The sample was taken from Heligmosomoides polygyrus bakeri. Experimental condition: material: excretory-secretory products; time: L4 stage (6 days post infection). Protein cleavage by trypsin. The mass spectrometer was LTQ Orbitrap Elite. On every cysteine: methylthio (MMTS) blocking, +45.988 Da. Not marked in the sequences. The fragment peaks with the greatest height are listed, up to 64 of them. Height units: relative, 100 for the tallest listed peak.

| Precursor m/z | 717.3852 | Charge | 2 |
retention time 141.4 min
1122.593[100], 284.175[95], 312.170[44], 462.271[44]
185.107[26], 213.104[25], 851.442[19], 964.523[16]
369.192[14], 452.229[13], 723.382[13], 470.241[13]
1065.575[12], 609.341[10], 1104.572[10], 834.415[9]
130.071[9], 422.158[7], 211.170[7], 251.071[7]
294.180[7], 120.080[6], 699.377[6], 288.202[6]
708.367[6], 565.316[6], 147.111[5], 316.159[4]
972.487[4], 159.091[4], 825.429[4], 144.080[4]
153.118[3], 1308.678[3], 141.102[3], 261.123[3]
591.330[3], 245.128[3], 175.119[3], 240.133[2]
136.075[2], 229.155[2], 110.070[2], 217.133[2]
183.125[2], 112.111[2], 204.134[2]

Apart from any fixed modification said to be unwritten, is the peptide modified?
Yes, modified as follows: an acetaldehyde adduct on the N-terminus.

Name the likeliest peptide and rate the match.
[Delta:H(2)C(2)]-VWGTIQNFPAFK
Estimated confidence: probable, 85%

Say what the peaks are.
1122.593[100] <y10>, 284.175[95] <a2>, 312.170[44] <b2>, 462.271[44] <y4>
185.107[26] <unassigned>, 213.104[25] <unassigned>, 851.442[19] <y7>, 964.523[16] <y8>
369.192[14] <b3>, 452.229[13] <b4-18>, 723.382[13] <y6>, 470.241[13] <b4>
1065.575[12] <y9>, 609.341[10] <y5>, 1104.572[10] <y10-18>, 834.415[9] <y7-17>
130.071[9] <unassigned>, 422.158[7] <unassigned>, 211.170[7] <unassigned>, 251.071[7] <unassigned>
294.180[7] <y2>, 120.080[6] <F immonium>, 699.377[6] <unassigned>, 288.202[6] <unassigned>
708.367[6] <unassigned>, 565.316[6] <b5-18>, 147.111[5] <y1>, 316.159[4] <unassigned>
972.487[4] <b8>, 159.091[4] <W immonium>, 825.429[4] <b7>, 144.080[4] <unassigned>
153.118[3] <unassigned>, 1308.678[3] <y11>, 141.102[3] <unassigned>, 261.123[3] <unassigned>
591.330[3] <unassigned>, 245.128[3] <internal FP>, 175.119[3] <unassigned>, 240.133[2] <unassigned>
136.075[2] <unassigned>, 229.155[2] <unassigned>, 110.070[2] <unassigned>, 217.133[2] <internal FP-28>
183.125[2] <unassigned>, 112.111[2] <unassigned>, 204.134[2] <unassigned>

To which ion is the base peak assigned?
What appears at m/z 1122.593 is y10, namely the last 10 residues (GTIQNFPAFK), charge 1+.

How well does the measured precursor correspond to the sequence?
Referenced to the computed m/z of 717.3824, the error is +3.9 ppm.

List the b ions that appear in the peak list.
b2, b3, b4, b7 and b8.

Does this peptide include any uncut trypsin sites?
Missed cleavages: none.